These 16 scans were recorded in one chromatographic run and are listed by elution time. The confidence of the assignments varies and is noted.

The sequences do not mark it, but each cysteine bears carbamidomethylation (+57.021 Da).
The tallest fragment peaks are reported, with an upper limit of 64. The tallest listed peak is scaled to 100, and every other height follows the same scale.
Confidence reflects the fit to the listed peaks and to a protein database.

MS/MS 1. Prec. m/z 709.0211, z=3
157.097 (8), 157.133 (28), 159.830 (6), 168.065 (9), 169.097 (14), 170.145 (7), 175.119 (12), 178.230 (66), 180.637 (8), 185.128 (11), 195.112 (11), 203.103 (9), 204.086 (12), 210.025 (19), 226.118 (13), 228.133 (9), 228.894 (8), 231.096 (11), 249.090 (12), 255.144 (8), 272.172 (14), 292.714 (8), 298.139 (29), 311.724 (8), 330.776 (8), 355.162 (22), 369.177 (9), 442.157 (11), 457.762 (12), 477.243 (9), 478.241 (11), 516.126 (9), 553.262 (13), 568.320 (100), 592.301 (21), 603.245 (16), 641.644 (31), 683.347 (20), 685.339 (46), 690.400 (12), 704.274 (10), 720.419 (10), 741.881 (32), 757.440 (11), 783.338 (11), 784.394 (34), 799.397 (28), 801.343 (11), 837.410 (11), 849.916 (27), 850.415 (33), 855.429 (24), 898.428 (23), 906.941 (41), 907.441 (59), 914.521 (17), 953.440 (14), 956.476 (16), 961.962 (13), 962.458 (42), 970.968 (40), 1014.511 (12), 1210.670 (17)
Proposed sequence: ALQNTDIWNRPTQNNSPR
Match probability: 99%
Molecular formula: C89H141N31O30 | Calculated mass: 2124.0461 Da | Bond coverage: 9 of 17 | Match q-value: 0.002
Peak labels:
157.097 8 n/a
157.133 28 a2
159.830 6 n/a
168.065 9 n/a
169.097 14 n/a
170.145 7 n/a
175.119 12 y1
178.230 66 n/a
180.637 8 n/a
185.128 11 b2
195.112 11 n/a
203.103 9 n/a
204.086 12 n/a
210.025 19 n/a
226.118 13 n/a
228.133 9 n/a
228.894 8 n/a
231.096 11 n/a
249.090 12 n/a
255.144 8 y2-NH3
272.172 14 y2
292.714 8 n/a
298.139 29 n/a
311.724 8 n/a
330.776 8 n/a
355.162 22 n/a
369.177 9 n/a
442.157 11 n/a
457.762 12 n/a
477.243 9 n/a
478.241 11 n/a
516.126 9 n/a
553.262 13 n/a
568.320 100 n/a
592.301 21 y10 2+
603.245 16 n/a
641.644 31 n/a
683.347 20 n/a
685.339 46 y11 2+
690.400 12 n/a
704.274 10 n/a
720.419 10 n/a
741.881 32 y12 2+
757.440 11 n/a
783.338 11 n/a
784.394 34 n/a
799.397 28 y13 2+
801.343 11 n/a
837.410 11 n/a
849.916 27 y14 2+
850.415 33 y14 2+ 13C
855.429 24 n/a
898.428 23 y15-NH3 2+
906.941 41 y15 2+
907.441 59 y15 2+ 13C
914.521 17 n/a
953.440 14 n/a
956.476 16 n/a
961.962 13 y16-H2O 2+
962.458 42 y16-NH3 2+
970.968 40 y16 2+
1014.511 12 n/a
1210.670 17 n/a

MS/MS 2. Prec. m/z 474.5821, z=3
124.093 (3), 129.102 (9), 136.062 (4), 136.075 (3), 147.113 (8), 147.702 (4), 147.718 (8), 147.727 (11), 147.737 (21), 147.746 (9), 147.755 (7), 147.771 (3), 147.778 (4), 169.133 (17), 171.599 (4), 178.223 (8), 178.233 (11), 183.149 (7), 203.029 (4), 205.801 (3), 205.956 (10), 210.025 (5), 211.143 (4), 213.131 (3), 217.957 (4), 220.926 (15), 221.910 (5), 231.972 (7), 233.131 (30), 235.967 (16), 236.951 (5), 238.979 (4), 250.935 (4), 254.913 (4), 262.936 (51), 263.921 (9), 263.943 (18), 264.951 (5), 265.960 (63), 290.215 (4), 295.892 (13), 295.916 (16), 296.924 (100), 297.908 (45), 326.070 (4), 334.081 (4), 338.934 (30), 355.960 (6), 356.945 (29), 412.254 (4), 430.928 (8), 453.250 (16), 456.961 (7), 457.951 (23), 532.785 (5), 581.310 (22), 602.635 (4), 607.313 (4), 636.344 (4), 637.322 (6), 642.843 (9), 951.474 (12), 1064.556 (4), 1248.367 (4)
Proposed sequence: M[Oxidation]IPLGEKEVFDK
Match probability: 75%
Other contenders: anything else, 25%
Peak labels:
124.093 3 n/a
129.102 9 y1-H2O
136.062 4 n/a
136.075 3 n/a
147.113 8 y1
147.702 4 n/a
147.718 8 n/a
147.727 11 n/a
147.737 21 n/a
147.746 9 n/a
147.755 7 n/a
147.771 3 n/a
147.778 4 n/a
169.133 17 n/a
171.599 4 n/a
178.223 8 n/a
178.233 11 n/a
183.149 7 n/a
203.029 4 n/a
205.801 3 n/a
205.956 10 n/a
210.025 5 n/a
211.143 4 n/a
213.131 3 n/a
217.957 4 n/a
220.926 15 n/a
221.910 5 n/a
231.972 7 n/a
233.131 30 a2
235.967 16 n/a
236.951 5 n/a
238.979 4 n/a
250.935 4 n/a
254.913 4 n/a
262.936 51 n/a
263.921 9 n/a
263.943 18 n/a
264.951 5 n/a
265.960 63 n/a
290.215 4 n/a
295.892 13 n/a
295.916 16 n/a
296.924 100 n/a
297.908 45 n/a
326.070 4 n/a
334.081 4 n/a
338.934 30 n/a
355.960 6 n/a
356.945 29 n/a
412.254 4 n/a
430.928 8 n/a
453.250 16 b4-H2O
456.961 7 n/a
457.951 23 n/a
532.785 5 y9 2+
581.310 22 y10 2+
602.635 4 n/a
607.313 4 n/a
636.344 4 n/a
637.322 6 y5
642.843 9 n/a
951.474 12 y8
1064.556 4 y9
1248.367 4 n/a

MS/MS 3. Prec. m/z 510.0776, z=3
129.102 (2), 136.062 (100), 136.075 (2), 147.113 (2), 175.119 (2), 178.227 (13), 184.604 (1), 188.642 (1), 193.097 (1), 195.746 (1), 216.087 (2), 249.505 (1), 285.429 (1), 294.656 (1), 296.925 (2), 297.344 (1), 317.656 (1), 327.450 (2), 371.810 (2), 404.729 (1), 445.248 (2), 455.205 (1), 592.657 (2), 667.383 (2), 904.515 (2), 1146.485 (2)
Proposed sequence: no confident match

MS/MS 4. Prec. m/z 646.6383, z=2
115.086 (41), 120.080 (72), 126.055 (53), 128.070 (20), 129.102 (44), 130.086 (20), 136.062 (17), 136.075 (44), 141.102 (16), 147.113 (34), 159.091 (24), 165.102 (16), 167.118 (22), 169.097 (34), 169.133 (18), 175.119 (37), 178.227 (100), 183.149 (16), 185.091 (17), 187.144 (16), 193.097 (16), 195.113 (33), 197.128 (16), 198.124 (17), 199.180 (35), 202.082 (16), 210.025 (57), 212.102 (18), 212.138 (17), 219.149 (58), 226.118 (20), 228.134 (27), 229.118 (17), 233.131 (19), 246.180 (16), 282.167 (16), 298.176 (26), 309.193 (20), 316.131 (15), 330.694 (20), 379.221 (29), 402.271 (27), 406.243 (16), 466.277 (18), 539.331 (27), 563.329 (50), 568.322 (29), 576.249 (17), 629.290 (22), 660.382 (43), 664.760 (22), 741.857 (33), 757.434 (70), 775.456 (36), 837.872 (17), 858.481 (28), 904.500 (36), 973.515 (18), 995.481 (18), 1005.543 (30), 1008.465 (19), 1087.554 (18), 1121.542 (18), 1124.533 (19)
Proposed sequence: unassigned

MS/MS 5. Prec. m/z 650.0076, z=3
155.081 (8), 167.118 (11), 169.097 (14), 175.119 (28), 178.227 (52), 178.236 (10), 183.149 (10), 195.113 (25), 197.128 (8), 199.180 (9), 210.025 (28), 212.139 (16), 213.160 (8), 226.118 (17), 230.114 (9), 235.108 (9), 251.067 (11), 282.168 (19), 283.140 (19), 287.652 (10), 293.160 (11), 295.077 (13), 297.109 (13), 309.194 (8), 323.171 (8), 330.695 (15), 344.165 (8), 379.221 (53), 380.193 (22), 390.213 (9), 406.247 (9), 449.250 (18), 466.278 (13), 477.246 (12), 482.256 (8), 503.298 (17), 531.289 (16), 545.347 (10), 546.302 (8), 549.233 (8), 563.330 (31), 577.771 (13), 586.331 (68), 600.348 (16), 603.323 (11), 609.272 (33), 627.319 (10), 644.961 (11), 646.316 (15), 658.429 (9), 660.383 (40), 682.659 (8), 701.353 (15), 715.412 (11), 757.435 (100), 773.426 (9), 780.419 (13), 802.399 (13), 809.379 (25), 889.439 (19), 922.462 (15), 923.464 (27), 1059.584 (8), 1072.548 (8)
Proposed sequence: KIGFVITDGQSTDPNSLR
Match probability: 90%
Molecular formula: C84H138N24O29 | Calculated mass: 1947.0062 Da | Bond coverage: 7 of 17 | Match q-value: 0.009
Peak labels:
155.081 8 n/a
167.118 11 n/a
169.097 14 n/a
175.119 28 y1
178.227 52 n/a
178.236 10 n/a
183.149 10 n/a
195.113 25 n/a
197.128 8 n/a
199.180 9 n/a
210.025 28 n/a
212.139 16 n/a
213.160 8 n/a
226.118 17 n/a
230.114 9 n/a
235.108 9 n/a
251.067 11 n/a
282.168 19 n/a
283.140 19 n/a
287.652 10 n/a
293.160 11 n/a
295.077 13 n/a
297.109 13 n/a
309.194 8 n/a
323.171 8 n/a
330.695 15 n/a
344.165 8 n/a
379.221 53 n/a
380.193 22 n/a
390.213 9 n/a
406.247 9 n/a
449.250 18 n/a
466.278 13 n/a
477.246 12 n/a
482.256 8 n/a
503.298 17 n/a
531.289 16 n/a
545.347 10 b5
546.302 8 n/a
549.233 8 n/a
563.330 31 n/a
577.771 13 n/a
586.331 68 y5
600.348 16 n/a
603.323 11 n/a
609.272 33 n/a
627.319 10 n/a
644.961 11 n/a
646.316 15 n/a
658.429 9 b6
660.383 40 n/a
682.659 8 n/a
701.353 15 y6
715.412 11 n/a
757.435 100 n/a
773.426 9 n/a
780.419 13 n/a
802.399 13 y7
809.379 25 n/a
889.439 19 y8
922.462 15 n/a
923.464 27 n/a
1059.584 8 b10
1072.548 8 n/a

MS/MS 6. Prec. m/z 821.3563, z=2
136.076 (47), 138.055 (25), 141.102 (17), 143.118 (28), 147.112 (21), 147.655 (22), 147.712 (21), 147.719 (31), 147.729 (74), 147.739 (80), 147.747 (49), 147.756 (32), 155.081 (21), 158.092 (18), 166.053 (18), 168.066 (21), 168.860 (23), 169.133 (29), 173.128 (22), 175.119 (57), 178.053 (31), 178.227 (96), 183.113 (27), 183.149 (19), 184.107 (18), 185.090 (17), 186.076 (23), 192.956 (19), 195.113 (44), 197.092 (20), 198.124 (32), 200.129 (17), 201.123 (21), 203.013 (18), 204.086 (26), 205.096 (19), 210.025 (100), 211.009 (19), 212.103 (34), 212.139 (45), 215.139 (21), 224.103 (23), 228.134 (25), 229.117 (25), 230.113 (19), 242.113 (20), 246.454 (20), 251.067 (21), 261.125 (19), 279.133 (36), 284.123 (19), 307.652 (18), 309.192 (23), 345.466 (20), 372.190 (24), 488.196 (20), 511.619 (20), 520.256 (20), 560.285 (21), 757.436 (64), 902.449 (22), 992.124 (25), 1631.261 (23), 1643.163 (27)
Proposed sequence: not identified

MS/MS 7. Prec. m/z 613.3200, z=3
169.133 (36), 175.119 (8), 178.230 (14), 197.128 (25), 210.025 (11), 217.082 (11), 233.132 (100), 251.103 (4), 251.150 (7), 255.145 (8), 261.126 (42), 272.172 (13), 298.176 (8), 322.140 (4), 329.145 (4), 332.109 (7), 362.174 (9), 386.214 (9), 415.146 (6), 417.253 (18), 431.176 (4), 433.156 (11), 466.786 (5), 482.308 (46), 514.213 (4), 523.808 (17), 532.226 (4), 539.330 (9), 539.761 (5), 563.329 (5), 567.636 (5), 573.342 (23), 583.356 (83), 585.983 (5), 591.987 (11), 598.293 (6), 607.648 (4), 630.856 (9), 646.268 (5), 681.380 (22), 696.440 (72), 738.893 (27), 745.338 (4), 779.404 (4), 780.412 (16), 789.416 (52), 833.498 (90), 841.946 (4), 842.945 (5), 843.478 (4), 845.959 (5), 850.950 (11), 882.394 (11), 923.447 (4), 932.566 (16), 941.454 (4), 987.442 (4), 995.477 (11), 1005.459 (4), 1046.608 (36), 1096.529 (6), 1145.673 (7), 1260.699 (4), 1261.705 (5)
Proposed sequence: unknown

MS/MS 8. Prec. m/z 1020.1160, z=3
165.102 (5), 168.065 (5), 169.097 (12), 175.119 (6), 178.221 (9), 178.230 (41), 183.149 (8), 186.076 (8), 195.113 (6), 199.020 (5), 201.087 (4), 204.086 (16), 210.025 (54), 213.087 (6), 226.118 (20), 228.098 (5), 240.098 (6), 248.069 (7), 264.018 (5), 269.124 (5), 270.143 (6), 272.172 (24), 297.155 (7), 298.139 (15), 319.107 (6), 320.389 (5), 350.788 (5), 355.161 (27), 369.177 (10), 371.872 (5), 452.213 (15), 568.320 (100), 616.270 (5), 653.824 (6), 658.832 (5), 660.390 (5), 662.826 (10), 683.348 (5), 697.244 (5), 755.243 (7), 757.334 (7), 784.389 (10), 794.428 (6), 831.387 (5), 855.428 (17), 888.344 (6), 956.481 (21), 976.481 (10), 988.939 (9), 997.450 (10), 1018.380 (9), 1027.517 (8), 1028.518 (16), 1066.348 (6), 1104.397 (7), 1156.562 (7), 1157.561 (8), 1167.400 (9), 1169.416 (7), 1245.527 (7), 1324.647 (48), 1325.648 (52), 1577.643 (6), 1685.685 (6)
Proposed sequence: unidentified

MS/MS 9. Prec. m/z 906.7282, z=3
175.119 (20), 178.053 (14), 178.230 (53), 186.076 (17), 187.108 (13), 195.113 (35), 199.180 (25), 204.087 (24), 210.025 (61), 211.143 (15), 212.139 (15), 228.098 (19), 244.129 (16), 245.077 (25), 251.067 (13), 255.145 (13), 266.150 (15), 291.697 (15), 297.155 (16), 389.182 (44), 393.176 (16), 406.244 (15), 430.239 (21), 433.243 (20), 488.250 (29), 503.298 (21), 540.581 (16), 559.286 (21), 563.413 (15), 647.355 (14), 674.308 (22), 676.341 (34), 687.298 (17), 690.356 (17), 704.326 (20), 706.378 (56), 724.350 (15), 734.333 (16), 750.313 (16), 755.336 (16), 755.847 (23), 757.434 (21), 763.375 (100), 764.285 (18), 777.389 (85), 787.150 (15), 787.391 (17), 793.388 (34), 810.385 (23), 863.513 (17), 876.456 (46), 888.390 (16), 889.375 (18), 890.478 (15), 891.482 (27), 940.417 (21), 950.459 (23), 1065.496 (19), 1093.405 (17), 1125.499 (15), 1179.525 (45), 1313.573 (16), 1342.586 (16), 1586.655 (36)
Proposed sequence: no peptide assigned

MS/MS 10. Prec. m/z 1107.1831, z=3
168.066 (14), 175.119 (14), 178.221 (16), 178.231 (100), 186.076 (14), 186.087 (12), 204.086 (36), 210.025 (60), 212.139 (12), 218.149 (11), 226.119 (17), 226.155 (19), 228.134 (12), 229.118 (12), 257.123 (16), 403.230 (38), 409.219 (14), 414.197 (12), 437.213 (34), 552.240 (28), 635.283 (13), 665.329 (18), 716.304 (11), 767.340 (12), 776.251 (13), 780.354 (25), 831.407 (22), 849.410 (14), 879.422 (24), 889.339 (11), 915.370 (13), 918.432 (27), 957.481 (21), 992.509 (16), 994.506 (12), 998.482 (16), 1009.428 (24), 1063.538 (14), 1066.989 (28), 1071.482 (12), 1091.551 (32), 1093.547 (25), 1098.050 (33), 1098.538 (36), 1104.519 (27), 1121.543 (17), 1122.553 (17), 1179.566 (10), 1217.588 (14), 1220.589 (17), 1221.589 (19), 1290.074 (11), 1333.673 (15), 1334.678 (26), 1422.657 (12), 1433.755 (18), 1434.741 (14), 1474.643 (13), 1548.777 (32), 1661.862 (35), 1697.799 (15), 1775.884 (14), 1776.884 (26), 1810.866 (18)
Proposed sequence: no peptide assigned

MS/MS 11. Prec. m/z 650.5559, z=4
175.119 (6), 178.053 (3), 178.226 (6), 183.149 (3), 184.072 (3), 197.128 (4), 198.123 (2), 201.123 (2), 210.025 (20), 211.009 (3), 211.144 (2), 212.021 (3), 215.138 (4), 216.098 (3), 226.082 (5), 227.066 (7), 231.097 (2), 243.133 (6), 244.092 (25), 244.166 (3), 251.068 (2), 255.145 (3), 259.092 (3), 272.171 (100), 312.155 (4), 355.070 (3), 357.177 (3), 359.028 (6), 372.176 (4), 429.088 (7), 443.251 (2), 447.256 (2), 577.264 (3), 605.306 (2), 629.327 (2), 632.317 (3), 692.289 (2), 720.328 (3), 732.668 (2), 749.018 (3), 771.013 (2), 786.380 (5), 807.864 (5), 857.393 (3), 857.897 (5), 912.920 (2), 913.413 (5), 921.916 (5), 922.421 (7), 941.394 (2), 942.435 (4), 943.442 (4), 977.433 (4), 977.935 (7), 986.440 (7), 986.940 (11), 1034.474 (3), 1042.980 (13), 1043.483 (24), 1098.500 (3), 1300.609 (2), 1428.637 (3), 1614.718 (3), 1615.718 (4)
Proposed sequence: DQLEEVWEKNDHLDKDAFDPR
Match probability: 90%
Molecular formula: C113H167N31O40 | Calculated mass: 2598.1987 Da | Bond coverage: 7 of 20 | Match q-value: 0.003
Peak labels:
175.119 6 y1
178.053 3 n/a
178.226 6 n/a
183.149 3 n/a
184.072 3 n/a
197.128 4 n/a
198.123 2 n/a
201.123 2 n/a
210.025 20 n/a
211.009 3 n/a
211.144 2 n/a
212.021 3 n/a
215.138 4 internal LE-CO
216.098 3 a2
226.082 5 b2-H2O
227.066 7 b2-NH3
231.097 2 internal EE-CO
243.133 6 internal LE
244.092 25 b2
244.166 3 n/a
251.068 2 n/a
255.145 3 y2-NH3
259.092 3 internal EE
272.171 100 y2
312.155 4 n/a
355.070 3 n/a
357.177 3 b3
359.028 6 n/a
372.176 4 internal LEE
429.088 7 n/a
443.251 2 n/a
447.256 2 n/a
577.264 3 n/a
605.306 2 y5
629.327 2 n/a
632.317 3 n/a
692.289 2 n/a
720.328 3 y6
732.668 2 n/a
749.018 3 n/a
771.013 2 n/a
786.380 5 n/a
807.864 5 n/a
857.393 3 n/a
857.897 5 n/a
912.920 2 n/a
913.413 5 n/a
921.916 5 n/a
922.421 7 n/a
941.394 2 n/a
942.435 4 n/a
943.442 4 y15 2+
977.433 4 n/a
977.935 7 n/a
986.440 7 n/a
986.940 11 n/a
1034.474 3 n/a
1042.980 13 n/a
1043.483 24 n/a
1098.500 3 b18-NH3 2+
1300.609 2 n/a
1428.637 3 n/a
1614.718 3 n/a
1615.718 4 n/a

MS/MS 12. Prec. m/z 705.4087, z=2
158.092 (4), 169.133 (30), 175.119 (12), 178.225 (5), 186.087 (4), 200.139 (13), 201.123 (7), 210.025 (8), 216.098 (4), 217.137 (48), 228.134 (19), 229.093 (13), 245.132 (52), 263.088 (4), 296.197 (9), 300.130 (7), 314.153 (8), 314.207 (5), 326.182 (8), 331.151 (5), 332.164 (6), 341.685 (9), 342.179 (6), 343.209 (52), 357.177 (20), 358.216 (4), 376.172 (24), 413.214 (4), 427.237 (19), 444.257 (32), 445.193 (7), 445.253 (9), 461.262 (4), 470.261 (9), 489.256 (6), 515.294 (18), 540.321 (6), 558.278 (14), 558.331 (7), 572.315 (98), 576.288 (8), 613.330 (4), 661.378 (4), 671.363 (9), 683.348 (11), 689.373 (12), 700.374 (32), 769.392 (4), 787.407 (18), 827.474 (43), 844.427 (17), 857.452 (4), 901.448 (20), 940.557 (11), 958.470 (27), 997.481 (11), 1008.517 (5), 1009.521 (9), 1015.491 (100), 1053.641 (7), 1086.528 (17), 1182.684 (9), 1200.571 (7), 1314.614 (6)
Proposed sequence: NIEIIPSINIAGR
Match probability: 75%
Other contenders: anything else, 25%
Peak labels:
158.092 4 y1-NH3
169.133 30 n/a
175.119 12 y1
178.225 5 n/a
186.087 4 n/a
200.139 13 a2
201.123 7 n/a
210.025 8 n/a
216.098 4 n/a
217.137 48 n/a
228.134 19 b2
229.093 13 n/a
245.132 52 n/a
263.088 4 n/a
296.197 9 n/a
300.130 7 n/a
314.153 8 n/a
314.207 5 n/a
326.182 8 n/a
331.151 5 n/a
332.164 6 n/a
341.685 9 n/a
342.179 6 n/a
343.209 52 n/a
357.177 20 b3
358.216 4 n/a
376.172 24 n/a
413.214 4 n/a
427.237 19 n/a
444.257 32 n/a
445.193 7 n/a
445.253 9 n/a
461.262 4 n/a
470.261 9 b4
489.256 6 n/a
515.294 18 n/a
540.321 6 n/a
558.278 14 n/a
558.331 7 n/a
572.315 98 n/a
576.288 8 n/a
613.330 4 n/a
661.378 4 n/a
671.363 9 n/a
683.348 11 n/a
689.373 12 n/a
700.374 32 n/a
769.392 4 n/a
787.407 18 n/a
827.474 43 y8
844.427 17 n/a
857.452 4 n/a
901.448 20 n/a
940.557 11 y9
958.470 27 n/a
997.481 11 n/a
1008.517 5 n/a
1009.521 9 n/a
1015.491 100 n/a
1053.641 7 y10
1086.528 17 n/a
1182.684 9 y11
1200.571 7 n/a
1314.614 6 n/a

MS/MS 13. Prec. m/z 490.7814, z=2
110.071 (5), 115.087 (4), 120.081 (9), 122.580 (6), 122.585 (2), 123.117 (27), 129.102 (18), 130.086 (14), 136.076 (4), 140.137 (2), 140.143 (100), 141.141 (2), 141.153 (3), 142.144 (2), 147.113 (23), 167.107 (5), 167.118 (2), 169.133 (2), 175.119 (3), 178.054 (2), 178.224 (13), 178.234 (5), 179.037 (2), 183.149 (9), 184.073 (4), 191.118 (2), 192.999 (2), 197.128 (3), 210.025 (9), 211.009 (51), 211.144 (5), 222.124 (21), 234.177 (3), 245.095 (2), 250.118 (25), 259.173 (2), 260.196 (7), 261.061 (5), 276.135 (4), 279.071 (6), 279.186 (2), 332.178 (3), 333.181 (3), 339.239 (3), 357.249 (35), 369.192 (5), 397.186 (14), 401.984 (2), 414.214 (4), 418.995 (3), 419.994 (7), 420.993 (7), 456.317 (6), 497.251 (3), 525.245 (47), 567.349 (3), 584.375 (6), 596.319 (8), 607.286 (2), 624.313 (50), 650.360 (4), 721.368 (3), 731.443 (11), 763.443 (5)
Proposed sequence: AHSTQVPLK
Match probability: 40%
Other contenders: anything else, 60%
Peak labels:
110.071 5 immonium H
115.087 4 n/a
120.081 9 n/a
122.580 6 n/a
122.585 2 n/a
123.117 27 n/a
129.102 18 y1-H2O
130.086 14 y1-NH3
136.076 4 n/a
140.137 2 n/a
140.143 100 n/a
141.141 2 n/a
141.153 3 n/a
142.144 2 n/a
147.113 23 y1
167.107 5 n/a
167.118 2 n/a
169.133 2 n/a
175.119 3 n/a
178.054 2 n/a
178.224 13 n/a
178.234 5 n/a
179.037 2 n/a
183.149 9 n/a
184.073 4 n/a
191.118 2 n/a
192.999 2 n/a
197.128 3 n/a
210.025 9 n/a
211.009 51 n/a
211.144 5 n/a
222.124 21 n/a
234.177 3 n/a
245.095 2 n/a
250.118 25 n/a
259.173 2 n/a
260.196 7 y2
261.061 5 n/a
276.135 4 n/a
279.071 6 n/a
279.186 2 n/a
332.178 3 n/a
333.181 3 n/a
339.239 3 y3-H2O
357.249 35 y3
369.192 5 n/a
397.186 14 b4
401.984 2 n/a
414.214 4 n/a
418.995 3 n/a
419.994 7 n/a
420.993 7 n/a
456.317 6 y4
497.251 3 n/a
525.245 47 b5
567.349 3 y5-NH3
584.375 6 y5
596.319 8 a6
607.286 2 b6-NH3
624.313 50 b6
650.360 4 n/a
721.368 3 b7
731.443 11 n/a
763.443 5 n/a

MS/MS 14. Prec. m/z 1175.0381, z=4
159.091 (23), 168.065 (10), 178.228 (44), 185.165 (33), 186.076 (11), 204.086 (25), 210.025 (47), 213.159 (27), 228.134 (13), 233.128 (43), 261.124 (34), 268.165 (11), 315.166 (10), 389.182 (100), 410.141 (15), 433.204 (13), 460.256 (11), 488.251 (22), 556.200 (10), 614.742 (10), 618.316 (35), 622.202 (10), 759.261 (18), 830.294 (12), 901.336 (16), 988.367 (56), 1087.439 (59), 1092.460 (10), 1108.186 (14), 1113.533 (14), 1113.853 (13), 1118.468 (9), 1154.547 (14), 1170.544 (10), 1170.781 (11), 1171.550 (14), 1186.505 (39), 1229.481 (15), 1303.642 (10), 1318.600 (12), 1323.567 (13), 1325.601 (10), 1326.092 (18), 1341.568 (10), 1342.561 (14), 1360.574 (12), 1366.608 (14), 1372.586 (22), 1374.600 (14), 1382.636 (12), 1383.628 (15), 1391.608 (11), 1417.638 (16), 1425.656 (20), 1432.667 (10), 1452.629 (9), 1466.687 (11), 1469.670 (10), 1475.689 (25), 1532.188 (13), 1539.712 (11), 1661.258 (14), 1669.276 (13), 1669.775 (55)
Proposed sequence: none found

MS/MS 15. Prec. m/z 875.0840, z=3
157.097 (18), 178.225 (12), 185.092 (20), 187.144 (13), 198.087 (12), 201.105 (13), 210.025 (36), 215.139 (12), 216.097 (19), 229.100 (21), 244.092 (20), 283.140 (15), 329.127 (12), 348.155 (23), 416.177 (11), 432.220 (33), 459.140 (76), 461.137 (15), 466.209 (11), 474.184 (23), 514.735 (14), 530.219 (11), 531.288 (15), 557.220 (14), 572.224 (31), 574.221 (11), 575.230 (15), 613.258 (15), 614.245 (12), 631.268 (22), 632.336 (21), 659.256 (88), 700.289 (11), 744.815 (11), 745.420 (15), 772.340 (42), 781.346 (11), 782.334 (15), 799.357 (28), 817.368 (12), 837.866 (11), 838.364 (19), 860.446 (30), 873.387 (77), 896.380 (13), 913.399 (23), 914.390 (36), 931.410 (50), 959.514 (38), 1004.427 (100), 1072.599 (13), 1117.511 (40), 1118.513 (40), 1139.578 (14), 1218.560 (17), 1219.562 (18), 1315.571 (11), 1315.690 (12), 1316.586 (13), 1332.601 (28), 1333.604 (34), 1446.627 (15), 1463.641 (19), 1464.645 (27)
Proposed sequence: unassigned

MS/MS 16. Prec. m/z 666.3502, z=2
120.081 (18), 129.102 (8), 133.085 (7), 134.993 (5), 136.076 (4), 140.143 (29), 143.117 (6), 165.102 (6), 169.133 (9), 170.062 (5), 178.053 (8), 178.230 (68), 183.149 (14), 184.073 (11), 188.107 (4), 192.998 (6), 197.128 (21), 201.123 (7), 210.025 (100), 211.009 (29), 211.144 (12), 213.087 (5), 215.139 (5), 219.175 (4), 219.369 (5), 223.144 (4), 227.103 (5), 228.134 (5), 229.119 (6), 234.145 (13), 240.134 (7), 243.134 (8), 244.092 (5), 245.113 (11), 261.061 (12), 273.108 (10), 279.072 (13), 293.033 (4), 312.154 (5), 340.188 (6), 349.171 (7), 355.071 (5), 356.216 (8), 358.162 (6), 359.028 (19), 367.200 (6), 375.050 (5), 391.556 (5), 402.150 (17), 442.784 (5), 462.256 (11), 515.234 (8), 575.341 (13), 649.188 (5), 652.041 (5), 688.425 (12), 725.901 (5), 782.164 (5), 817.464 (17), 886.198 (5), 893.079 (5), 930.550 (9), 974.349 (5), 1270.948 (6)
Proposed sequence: none found

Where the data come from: Sample source (organism): Magallana hongkongensis. Method development for extracting proteins from microscopic biominerals, using the larval shells of the Hong Kong oyster. Shell proteins were extracted and analysed by bottom-up proteomics to establish a reproducible workflow. Larval shell proteins resuspended in 8 M urea, reduced with TCEP, alkylated with iodoacetamide, quenched with DTT, trypsin digested, C18 desalted; nanoLC (Ultimate 3000) with Orbitrap Fusion Lumos MS/MS. Experimental condition: material: larval shell; time: larva. The proteins underwent trypsin digestion. Spectra were acquired by HCD fragmentation; the instrument was Orbitrap Fusion Lumos.